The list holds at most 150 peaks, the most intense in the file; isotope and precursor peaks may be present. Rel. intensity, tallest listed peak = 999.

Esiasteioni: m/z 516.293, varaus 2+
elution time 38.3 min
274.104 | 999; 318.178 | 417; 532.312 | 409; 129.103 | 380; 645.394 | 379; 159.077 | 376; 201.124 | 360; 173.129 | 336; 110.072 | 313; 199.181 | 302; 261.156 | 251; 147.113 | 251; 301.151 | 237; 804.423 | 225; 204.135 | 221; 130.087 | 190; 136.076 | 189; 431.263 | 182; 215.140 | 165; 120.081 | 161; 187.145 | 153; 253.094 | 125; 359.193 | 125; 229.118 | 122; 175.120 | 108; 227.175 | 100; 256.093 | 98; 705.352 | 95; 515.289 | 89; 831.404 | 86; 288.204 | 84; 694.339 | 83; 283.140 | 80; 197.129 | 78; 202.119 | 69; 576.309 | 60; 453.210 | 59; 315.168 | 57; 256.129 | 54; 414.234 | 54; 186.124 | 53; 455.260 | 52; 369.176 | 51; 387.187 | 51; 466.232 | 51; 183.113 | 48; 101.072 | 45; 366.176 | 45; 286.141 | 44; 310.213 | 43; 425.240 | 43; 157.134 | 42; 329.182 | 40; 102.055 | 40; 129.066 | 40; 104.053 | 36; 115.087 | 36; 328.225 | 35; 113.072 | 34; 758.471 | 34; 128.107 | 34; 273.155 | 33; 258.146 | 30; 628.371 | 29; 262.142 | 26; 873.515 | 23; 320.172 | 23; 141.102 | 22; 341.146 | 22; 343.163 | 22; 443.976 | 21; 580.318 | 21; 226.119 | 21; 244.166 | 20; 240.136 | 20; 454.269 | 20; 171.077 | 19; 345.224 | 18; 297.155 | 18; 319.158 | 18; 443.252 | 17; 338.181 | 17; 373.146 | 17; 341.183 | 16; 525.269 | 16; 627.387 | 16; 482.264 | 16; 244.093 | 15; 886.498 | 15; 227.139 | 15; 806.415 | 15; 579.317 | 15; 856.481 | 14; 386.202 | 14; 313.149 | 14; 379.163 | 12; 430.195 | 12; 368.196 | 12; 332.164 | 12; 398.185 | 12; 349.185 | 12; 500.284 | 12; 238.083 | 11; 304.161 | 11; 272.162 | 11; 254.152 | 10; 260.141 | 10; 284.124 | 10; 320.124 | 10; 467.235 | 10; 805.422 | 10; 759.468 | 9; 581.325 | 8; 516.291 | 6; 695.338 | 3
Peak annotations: y1 +K 147.113; y2 +G 204.135; y3 +N 318.178; y4 +L 431.263; y5 +T 532.312; y6 +I 645.394; b2 +TG 159.077; b3 +D 274.104; b4 +I 387.187; y1-H2O 129.103; y1-NH3 130.087; y2-H2O 186.124; y3-NH3 301.151; y4-NH3 414.234; y5-NH3^2+ 258.146; y6-H2O 627.387; y6-NH3 628.371; y8-NH3 856.481; b3-H2O 256.093; b4-H2O 369.176; b5-H2O 482.264; a4 359.193; precursor^2+ 516.291; internal IT-CO 187.145; internal IT-H2O 197.129; internal II-CO 199.181; internal DI-CO 201.124; internal IT 215.140; internal II 227.175; internal DI 229.118; internal GDI 286.141; internal IIT-H2O 310.213; internal IIT 328.225; internal TLN 329.182; internal TLNG 386.202; internal DIIT 443.252
Candidates: {"TGDIITLNGK": "99%"}
Monoisotopic mass: 1030.5659 Da | Backbone bonds with an ion: 8 of 9 | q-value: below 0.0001 | Protein match: Pyruvate kinase (HMPREF9195_00293, A0AA87NN21) | Protein positions: 565-574 | Neutral mass: 1030.571 Da

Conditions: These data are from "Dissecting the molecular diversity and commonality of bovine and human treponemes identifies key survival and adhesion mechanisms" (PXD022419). The sample: material: cell pellet. Digestion of the proteins employed trypsin. Measurements were performed with Q Exactive as the instrument.